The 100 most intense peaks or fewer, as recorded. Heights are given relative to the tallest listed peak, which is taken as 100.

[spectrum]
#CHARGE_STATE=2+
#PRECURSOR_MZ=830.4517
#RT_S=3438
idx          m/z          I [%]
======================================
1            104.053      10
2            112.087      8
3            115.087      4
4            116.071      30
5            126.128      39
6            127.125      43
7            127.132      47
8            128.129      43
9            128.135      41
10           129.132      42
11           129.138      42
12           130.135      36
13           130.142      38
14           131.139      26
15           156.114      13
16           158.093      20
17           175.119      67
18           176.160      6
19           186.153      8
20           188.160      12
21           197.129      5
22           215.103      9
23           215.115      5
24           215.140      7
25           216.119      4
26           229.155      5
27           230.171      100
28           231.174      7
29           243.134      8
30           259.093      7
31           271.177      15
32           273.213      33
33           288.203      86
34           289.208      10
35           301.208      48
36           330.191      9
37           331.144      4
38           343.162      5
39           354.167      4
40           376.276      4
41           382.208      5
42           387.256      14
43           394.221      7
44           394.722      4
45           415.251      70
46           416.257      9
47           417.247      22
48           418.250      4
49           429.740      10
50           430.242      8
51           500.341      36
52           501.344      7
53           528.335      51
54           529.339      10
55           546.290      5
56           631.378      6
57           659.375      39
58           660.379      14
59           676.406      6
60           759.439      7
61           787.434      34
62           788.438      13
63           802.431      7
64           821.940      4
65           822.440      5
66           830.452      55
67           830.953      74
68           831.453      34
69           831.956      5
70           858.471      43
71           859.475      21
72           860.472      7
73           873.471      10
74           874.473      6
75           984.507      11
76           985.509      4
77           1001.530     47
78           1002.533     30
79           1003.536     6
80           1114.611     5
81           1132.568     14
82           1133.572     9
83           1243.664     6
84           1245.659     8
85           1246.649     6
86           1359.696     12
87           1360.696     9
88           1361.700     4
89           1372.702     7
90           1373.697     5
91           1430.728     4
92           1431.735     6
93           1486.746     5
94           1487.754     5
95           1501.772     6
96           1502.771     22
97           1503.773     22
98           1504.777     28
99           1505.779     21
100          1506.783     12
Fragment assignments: 230.171 intact tag, 288.203 y2, 830.953 precursor(2+) iso1, 415.251 b2, 175.119 y1, 830.452 precursor(2+), 528.335 b3, 301.208 b1, 1001.530 b7, 127.132 reporter ion, 128.129 reporter ion, 127.125 reporter ion, 858.471 b6, 129.132 reporter ion, 129.138 reporter ion, 128.135 reporter ion, 126.128 reporter ion, 659.375 b4, 130.142 reporter ion, 130.135 reporter ion, 500.341 a3, 787.434 b5, 831.453 precursor(2+) iso2, 273.213 a1, 1002.533 b7 iso1, 131.139 reporter ion, 417.247 y3, 859.475 b6 iso1, 158.093 y1-NH3, 271.177 y2-NH3, 387.256 a2, 1132.568 y9, 660.379 b4 iso1, 788.438 b5 iso1, 1359.696 y11, 984.507 b7-NH3, 873.471 y7, 289.208 y2 iso1, 104.053 Imm-M, 529.339 b3 iso1, 416.257 b2 iso1, 1133.572 y9 iso1, 215.103 internal AE(me), 1360.696 y11 iso1, 1245.659 y10, 243.134 internal IE, 112.087 Imm-R-NH3, 802.431 y6, 231.174 intact tag iso1, 501.344 a3 iso1, 860.472 b6 iso2, 259.093 internal EE, 215.140 internal IE-CO, 759.439 a5, 1372.702 b10, 874.473 y7 iso1, 1003.536 b7 iso2, 1243.664 b9, 631.378 a4, 822.440 precursor-NH3(2+) iso1, 1114.611 b8, 1373.697 b10 iso1, 546.290 y4, 343.162 internal QAE(me), 831.956 precursor(2+) iso3, 821.940 precursor-NH3(2+), 418.250 y3 iso1, 331.144 internal MQA, 1361.700 y11 iso2, 985.509 b7-NH3 iso1
Peptide candidates: {"(tmt)-ANLMQAE(me)IEELR": "80%"}
Measured neutral mass: 1658.889 Da

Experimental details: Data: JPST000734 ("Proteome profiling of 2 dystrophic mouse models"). The sample under study is from Mus musculus. Recorded for this sample: strain: C57BL/6 background; material: tibialis anterior muscle; health: mixed: healthy and Duchenne muscular dystrophy models; time: 16 weeks of age; multiplexed genotypes: wild type, mdx, mdx52 (3 mice each); fraction: IEF fraction 54. Proteolysis: trypsin. The instrument in this experiment was Q Exactive; ions were fragmented by HCD.